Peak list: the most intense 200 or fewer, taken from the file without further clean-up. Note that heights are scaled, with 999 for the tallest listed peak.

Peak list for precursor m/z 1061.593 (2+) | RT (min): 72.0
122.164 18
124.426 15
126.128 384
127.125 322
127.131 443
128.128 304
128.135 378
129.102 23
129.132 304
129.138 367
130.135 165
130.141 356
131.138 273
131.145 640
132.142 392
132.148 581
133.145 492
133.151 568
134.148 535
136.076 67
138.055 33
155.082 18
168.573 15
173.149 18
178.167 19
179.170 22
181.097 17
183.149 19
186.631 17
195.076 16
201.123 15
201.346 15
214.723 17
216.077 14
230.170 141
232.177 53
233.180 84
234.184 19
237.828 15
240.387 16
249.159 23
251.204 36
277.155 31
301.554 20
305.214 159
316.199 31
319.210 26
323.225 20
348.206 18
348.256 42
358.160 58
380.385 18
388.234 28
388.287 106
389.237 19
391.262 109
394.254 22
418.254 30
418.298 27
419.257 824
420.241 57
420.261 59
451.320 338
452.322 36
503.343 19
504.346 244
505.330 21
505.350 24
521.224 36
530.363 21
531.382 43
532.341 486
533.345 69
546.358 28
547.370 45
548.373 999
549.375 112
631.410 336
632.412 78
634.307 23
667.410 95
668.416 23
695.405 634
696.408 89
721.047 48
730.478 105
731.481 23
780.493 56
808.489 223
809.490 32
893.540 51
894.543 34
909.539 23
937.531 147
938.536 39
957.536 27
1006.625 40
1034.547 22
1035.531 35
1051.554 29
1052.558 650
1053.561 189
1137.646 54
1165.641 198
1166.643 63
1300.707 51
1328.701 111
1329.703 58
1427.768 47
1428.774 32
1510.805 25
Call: (tmtpro)-NIYLEDIYVM(ox)PK(tmtpro) [99%]
Intensity explained: 91%
Backbone bonds with an ion: 11 of 11
Organism: Rattus norvegicus
Order taken from the database: none
Fragment matches: 451.32: y(1), 548.37: y(2), 957.54: y(5), 419.26: b(1), 532.34: b(2), 695.41: b(3), 808.49: b(4), 937.53: b(5), 1052.56: b(6), 1165.64: b(7), 1328.70: b(8), 1427.77: b(9), 530.36: y(2)-18, 631.41: y(3)-64, 730.48: y(4)-64, 893.54: y(5)-64, 1006.63: y(6)-64, 1034.55: b(6)-18, 1035.53: b(6)-17, 1510.81: b(10)-64, 391.26: a(1), 504.35: a(2), 667.41: a(3), 780.49: a(4), 909.54: a(5), 1137.65: a(7), 1300.71: a(8), 249.16: IY-28 internal, 277.16: IY internal, 358.16: LED internal, 521.22: YLED internal, 136.08: Y immonium, 305.21: tag ion, 126.13: tag reporter, 127.13: tag reporter, 127.13: tag reporter, 128.13: tag reporter, 128.14: tag reporter, 129.13: tag reporter, 129.14: tag reporter, 130.14: tag reporter, 130.14: tag reporter, 131.14: tag reporter, 131.15: tag reporter, 132.14: tag reporter, 132.15: tag reporter, 133.15: tag reporter, 133.15: tag reporter, 134.15: tag reporter, 420.26: b(1) isotope, 452.32: y(1) isotope, 505.35: a(2) isotope, 533.35: b(2) isotope, 549.38: y(2) isotope, 632.41: y(3)-64 isotope, 668.42: a(3) isotope, 696.41: b(3) isotope, 731.48: y(4)-64 isotope, 809.49: b(4) isotope, 894.54: y(5)-64 isotope, 938.54: b(5) isotope, 1053.56: b(6) isotope, 1166.64: b(7) isotope, 1329.70: b(8) isotope, 1428.77: b(9) isotope

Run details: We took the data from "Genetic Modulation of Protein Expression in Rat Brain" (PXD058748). The origin of the sample is Rattus norvegicus. Experimental condition: material: whole brain. Cleavage enzyme: trypsin. Acquisition details: instrument Orbitrap Fusion, fragmentation HCD.